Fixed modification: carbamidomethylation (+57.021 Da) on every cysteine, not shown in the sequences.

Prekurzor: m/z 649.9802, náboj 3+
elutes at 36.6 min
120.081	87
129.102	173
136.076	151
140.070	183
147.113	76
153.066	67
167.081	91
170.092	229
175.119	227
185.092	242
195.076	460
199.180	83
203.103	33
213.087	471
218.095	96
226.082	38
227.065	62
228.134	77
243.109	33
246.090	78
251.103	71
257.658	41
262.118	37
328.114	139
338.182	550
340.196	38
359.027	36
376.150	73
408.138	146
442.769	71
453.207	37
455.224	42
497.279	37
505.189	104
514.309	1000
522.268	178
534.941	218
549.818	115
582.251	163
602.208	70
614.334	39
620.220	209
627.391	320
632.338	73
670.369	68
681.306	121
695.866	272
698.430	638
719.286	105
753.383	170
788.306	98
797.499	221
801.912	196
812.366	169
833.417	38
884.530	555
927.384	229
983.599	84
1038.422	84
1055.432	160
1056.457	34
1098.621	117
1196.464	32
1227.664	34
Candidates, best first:
1. ETDPDYEDVSVALPNKR: 0.99
Molecular formula: C83H130N22O32
Calculated mass: 1946.9222 Da
Error: -1.7 ppm
Intensity explained: 57%
Source protein: YEATS domain-containing protein 2 (YEATS2, Q9ULM3)
Measured neutral mass: 1946.919 Da
Assignments:
120.081	87 ?
129.102	173 ?
136.076	151 immonium Y
140.070	183 ?
147.113	76 ?
153.066	67 ?
167.081	91 ?
170.092	229 ?
175.119	227 y1
185.092	242 ?
195.076	460 ?
199.180	83 ?
203.103	33 a2
213.087	471 b2-H2O
218.095	96 ?
226.082	38 ?
227.065	62 ?
228.134	77 ?
243.109	33 ?
246.090	78 ?
251.103	71 ?
257.658	41 y4^2
262.118	37 ?
328.114	139 b3-H2O
338.182	550 ?
340.196	38 internal-PNK
359.027	36 ?
376.150	73 internal-PDY
408.138	146 internal-DYE
442.769	71 y8^2
453.207	37 ?
455.224	42 ?
497.279	37 y4-NH3
505.189	104 internal-PDYE
514.309	1000 y4
522.268	178 ?
534.941	218 y14^3
549.818	115 y10^2
582.251	163 ?
602.208	70 ?
614.334	39 y11^2
620.220	209 internal-PDYED
627.391	320 y5
632.338	73 ?
670.369	68 ?
681.306	121 ?
695.866	272 y12^2
698.430	638 y6
719.286	105 internal-PDYEDV
753.383	170 y13^2
788.306	98 ?
797.499	221 y7
801.912	196 y14^2
812.366	169 ?
833.417	38 ?
884.530	555 y8
927.384	229 ?
983.599	84 y9
1038.422	84 ?
1055.432	160 ?
1056.457	34 ?
1098.621	117 y10
1196.464	32 ?
1227.664	34 y11

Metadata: Sampled organism(s): Homo sapiens. Digestion of the proteins employed trypsin. Tandem mass spectra were obtained by HCD.